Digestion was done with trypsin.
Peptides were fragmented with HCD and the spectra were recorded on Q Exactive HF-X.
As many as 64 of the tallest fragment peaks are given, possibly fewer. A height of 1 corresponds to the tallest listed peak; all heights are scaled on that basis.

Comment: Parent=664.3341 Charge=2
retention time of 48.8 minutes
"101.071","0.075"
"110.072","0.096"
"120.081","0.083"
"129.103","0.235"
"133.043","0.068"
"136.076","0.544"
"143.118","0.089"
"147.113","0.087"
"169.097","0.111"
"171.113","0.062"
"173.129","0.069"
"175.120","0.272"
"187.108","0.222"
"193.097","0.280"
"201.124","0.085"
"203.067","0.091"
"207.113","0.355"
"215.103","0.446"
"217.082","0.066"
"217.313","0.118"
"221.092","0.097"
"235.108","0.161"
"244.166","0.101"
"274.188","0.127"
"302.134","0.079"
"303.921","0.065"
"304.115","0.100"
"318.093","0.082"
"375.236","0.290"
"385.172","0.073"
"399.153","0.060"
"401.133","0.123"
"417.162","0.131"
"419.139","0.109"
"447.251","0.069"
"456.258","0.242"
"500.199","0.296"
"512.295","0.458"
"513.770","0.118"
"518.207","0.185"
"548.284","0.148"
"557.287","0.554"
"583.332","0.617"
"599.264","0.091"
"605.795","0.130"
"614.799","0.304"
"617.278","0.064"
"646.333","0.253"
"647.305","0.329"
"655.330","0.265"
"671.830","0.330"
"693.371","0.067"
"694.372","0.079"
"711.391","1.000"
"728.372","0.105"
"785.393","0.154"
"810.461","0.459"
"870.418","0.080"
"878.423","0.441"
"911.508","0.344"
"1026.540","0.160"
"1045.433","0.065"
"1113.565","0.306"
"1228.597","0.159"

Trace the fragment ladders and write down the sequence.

Precursor (2+) at m/z 664.3341: neutral mass 1326.654 Da.

y series, read from the C-terminus, beginning at water plus a proton (19.018):
y1 175.120: +156.102 = R
y2 274.188: +99.068 = V
y3 375.236: +101.048 = T
y4 512.295: +137.059 = H
y5 583.332: +71.037 = A
y6 711.391: +128.059 = Q
y7 810.461: +99.070 = V
y8 911.508: +101.047 = T
y9 1026.540: +115.032 = D
y10 1113.565: +87.025 = S
y11 1228.597: +115.032 = D
The last y ion falls 99.06 short of MH+, which corresponds to V

b series, read from the N-terminus, beginning at a proton (1.007):
b2 215.103: +214.096 = a mass that would fit D + V
b3 302.134: +87.031 = S
b4 417.162: +115.028 = D
b5 518.207: +101.045 = T
b6 617.278: +99.071 = V

The matched peptide reads VDSDTVQAHTVR and has a calculated mass of 1326.653 Da.

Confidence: high
What each peak is:
y(1): 175.120
y(2): 274.188
y(3): 375.236
y(4): 512.295
y(5): 583.332
y(6): 711.391
y(7): 810.461
y(8): 911.508
y(8)^2: 456.258
y(9): 1026.540
y(9)^2: 513.770
y(10): 1113.565
y(10)^2: 557.287
y(11): 1228.597
y(11)^2: 614.799
b(2): 215.103
b(3): 302.134
b(4): 417.162
b(5): 518.207
b(6): 617.278
y(8)-H2O^2: 447.251
y(10)-H2O^2: 548.284
y(11)-H2O^2: 605.795
b(4)-H2O: 399.153
b(5)-H2O: 500.199
b(6)-H2O: 599.264
a(2): 187.108
precursor-H2O^2: 655.330
internal-TV-CO: 173.129
internal-TV: 201.124
internal-DS: 203.067
internal-DT: 217.082
internal-SDT: 304.115
internal-DSD: 318.093
internal-DSDT: 419.139
immonium Q: 101.071
immonium H: 110.072